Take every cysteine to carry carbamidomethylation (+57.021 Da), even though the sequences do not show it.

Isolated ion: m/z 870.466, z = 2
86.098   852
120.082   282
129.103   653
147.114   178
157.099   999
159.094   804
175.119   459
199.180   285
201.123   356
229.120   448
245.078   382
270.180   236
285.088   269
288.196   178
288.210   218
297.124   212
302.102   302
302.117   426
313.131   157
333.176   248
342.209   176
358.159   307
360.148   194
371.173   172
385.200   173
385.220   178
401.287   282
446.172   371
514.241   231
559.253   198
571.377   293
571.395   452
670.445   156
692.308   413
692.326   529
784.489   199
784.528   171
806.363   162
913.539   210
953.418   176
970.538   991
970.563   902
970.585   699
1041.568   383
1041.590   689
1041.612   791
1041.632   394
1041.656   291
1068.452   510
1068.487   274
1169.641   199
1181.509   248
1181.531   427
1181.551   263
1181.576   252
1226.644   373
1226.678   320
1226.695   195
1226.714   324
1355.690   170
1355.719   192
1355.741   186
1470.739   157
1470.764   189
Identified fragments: y1 175.119, y3 401.287, y5 571.395, y7 784.489, y8 913.539, y9 970.563, y10 1041.612, y11 1169.641, y12 1226.678, y13 1355.719, y14 1470.764, b1 157.099, b2 270.180, b4 514.241, a1 129.103, internal LDE 358.159, imm(L/I) 86.098
Candidates:
- [Carbamyl]-LLDEGQAGENVGLLLR: probable, 85%
Modified residues: carbamylation on the N-terminus | Theoretical neutral mass: 1738.9214 Da | Share of listed intensity explained: 33% | Bond coverage: 12 of 15 | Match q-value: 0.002 | Protein match: Elongation factor Tu (tuf, A0ABN8UYK9) | Organism: Streptomyces globisporus | Stretches of unproven order: N10-V11, G12-L13

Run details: The sample comes from Streptomyces globisporus. Protease for the digest: trypsin. The instrument was TripleTOF 5600.